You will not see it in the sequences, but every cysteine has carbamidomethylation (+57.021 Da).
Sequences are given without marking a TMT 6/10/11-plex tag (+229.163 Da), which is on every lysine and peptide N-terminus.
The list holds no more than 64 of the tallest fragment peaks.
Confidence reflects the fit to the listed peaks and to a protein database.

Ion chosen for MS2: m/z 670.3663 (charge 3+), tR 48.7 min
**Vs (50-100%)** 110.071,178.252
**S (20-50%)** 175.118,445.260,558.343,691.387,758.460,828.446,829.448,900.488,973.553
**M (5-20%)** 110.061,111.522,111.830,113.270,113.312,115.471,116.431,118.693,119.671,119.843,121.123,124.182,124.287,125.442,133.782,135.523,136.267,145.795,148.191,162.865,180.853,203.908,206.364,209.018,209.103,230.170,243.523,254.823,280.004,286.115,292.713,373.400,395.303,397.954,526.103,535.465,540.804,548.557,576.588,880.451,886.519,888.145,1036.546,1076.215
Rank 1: QSLLSQSHAHQQFLR
Certainty: 0.99
Mods: only the fixed ones; Molecular formula: C85[13C]4H142N27[15N]O25; Calculated mass: 2008.0805 Da; Mass error: -1.7 ppm; Intensity explained: 32%; Backbone bonds with an ion: 8 of 14; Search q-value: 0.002; Organism: Bos taurus; Observed mass: 2008.077 Da; Order not fixed by the main ion series: Q1-S2, L4-S5, H8-A9, Q11-L14
Marked peaks:
imm H: 110.071
b2: 445.260
y6: 828.446
b7: 973.553
b3: 558.343
y5: 691.387
y1: 175.118
b5: 758.460
b6: 886.519
y8: 1036.546
tag ion: 230.170

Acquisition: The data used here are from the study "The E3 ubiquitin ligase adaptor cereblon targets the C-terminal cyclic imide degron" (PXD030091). Organisms in this study: Homo sapiens and Bos taurus. Conditions of this sample: material: eye lens; extract: tryptic peptides, high-pH reversed-phase fraction; fraction: 4. Protease: trypsin. MS instrument: Orbitrap Fusion Lumos | fragmentation: HCD.